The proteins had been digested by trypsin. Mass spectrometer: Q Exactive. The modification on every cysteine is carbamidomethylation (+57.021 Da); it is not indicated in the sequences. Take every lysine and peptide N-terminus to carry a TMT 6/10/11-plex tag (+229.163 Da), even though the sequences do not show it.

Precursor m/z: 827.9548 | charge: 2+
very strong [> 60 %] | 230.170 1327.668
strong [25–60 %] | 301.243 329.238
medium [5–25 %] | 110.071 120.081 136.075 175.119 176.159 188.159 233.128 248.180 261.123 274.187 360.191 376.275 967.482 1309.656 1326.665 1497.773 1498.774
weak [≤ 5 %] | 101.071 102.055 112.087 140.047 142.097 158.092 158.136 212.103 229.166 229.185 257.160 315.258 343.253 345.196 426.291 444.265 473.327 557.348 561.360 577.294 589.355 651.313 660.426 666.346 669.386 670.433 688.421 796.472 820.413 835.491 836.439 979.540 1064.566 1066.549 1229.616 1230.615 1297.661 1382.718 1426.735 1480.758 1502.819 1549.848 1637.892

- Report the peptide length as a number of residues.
  Residues: 13.

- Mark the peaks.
  230.17	whole tag
329.24	b1
301.24	a1
1326.67	y12
274.19	y2
175.12	y1
261.12	int. PY
120.08	imm F
233.13	int. PY-CO
136.08	imm Y
967.48	y9
360.19	int. PYV
820.41	y8
688.42	b4
589.36	b3
1066.55	y10
158.09	y1-NH3
257.16	y2-NH3
1229.62	y11
577.29	y5
660.43	a4
561.36	a3
112.09	imm R-NH3
835.49	b5
426.29	b2
651.31	int. PYVFGS
979.54	b7
102.06	imm E

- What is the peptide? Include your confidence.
  VPYVFGSVSSEVR [99%]

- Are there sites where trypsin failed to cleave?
  None.

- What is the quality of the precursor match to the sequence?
  Since the calculated m/z is 827.9537, the error works out to +1.3 ppm.